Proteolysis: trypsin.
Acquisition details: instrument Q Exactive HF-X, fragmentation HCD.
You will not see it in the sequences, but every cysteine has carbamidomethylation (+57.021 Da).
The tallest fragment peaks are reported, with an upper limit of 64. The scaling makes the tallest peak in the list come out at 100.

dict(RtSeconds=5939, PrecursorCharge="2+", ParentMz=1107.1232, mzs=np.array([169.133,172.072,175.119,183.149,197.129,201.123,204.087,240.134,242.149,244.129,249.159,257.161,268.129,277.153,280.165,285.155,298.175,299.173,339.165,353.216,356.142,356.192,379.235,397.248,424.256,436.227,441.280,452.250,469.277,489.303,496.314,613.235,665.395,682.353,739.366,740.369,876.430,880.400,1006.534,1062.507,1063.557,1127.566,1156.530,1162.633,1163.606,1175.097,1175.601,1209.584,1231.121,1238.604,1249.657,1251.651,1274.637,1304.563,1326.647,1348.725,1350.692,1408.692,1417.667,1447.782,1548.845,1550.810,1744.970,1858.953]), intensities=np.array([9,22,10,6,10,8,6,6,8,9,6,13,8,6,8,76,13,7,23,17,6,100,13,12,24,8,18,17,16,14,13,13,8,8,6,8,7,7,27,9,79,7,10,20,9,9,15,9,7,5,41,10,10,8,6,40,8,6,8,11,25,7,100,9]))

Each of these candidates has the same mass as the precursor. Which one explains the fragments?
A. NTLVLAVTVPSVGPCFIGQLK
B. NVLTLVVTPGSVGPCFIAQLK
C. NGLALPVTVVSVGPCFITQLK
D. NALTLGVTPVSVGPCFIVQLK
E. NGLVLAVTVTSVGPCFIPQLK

C fits best. The b and y ion matches total 0 for A, 0 for B, 14 for C, 1 for D and 2 for E.

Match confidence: 99%
Labelled peaks: [(356.192, "b4"), (1744.970, "y16"), (1063.557, "y9"), (285.155, "b3"), (1249.657, "y11"), (1348.725, "y12"), (1006.534, "y8"), (1548.845, "y14"), (339.165, "b4-17"), (172.072, "b2"), (1162.633, "y10"), (441.280, "a5"), (452.250, "b5-17"), (469.277, "b5"), (489.303, "y4"), (298.175, "int(PVT)"), (257.161, "a3"), (496.314, "int(PVTVV)"), (1447.782, "y13"), (197.129, "int(PV)"), (169.133, "int(PV-28)"), (244.129, "int(SVG)"), (201.123, "int(VT)"), (242.149, "int(QL)"), (268.129, "b3-17"), (665.395, "b7"), (280.165, "int(PVT-18)")]